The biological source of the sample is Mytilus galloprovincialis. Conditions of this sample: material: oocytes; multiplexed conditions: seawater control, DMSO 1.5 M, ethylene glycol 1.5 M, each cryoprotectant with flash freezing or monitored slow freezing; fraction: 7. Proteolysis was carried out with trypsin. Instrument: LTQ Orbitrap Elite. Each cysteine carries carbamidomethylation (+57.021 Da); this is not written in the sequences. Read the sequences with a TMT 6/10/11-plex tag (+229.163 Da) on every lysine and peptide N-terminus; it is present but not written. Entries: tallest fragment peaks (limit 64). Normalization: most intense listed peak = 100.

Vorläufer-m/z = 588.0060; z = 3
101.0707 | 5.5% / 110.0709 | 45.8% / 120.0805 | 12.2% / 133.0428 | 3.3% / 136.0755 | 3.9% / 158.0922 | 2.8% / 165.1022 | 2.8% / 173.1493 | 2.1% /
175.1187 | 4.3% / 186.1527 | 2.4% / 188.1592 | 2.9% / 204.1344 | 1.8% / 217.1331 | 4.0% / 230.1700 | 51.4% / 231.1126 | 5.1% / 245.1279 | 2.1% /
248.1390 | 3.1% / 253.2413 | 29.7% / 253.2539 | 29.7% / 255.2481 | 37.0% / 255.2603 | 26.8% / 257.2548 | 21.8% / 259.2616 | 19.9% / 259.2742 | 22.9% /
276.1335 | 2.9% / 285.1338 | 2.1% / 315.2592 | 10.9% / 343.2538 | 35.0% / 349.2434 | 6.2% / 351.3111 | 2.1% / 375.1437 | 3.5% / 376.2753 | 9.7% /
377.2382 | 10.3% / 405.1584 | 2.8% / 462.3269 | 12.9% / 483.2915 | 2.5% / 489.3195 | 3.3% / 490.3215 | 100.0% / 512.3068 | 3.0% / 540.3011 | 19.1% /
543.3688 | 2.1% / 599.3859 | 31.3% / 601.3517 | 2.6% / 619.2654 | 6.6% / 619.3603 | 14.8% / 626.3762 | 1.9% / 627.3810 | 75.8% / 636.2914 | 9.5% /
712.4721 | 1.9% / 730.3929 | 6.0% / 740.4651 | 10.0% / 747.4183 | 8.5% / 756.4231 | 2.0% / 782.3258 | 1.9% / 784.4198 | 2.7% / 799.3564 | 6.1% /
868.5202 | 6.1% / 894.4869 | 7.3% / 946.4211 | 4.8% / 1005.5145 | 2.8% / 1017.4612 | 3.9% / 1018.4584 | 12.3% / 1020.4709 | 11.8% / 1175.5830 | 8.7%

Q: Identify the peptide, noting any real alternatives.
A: {"LFHIQFQENK": 0.99}

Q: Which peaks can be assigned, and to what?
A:
m/z 101.0707: Q immonium
m/z 110.0709: H immonium
m/z 120.0805: F immonium
m/z 230.1700: intact tag
m/z 248.1390: internal QF-CO
m/z 276.1335: internal QF
m/z 285.1338: internal FH
m/z 315.2592: a1
m/z 343.2538: b1
m/z 376.2753: y1
m/z 462.3269: a2
m/z 490.3215: b2
m/z 599.3859: a3
m/z 601.3517: y3-H2O
m/z 619.3603: y3
m/z 627.3810: b3
m/z 712.4721: a4
m/z 730.3929: y4-NH3
m/z 740.4651: b4
m/z 747.4183: y4
m/z 868.5202: b5
m/z 894.4869: y5
m/z 1005.5145: y6-NH3

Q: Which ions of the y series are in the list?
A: y1, y3, y4 and y5.

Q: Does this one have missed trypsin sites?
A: None present.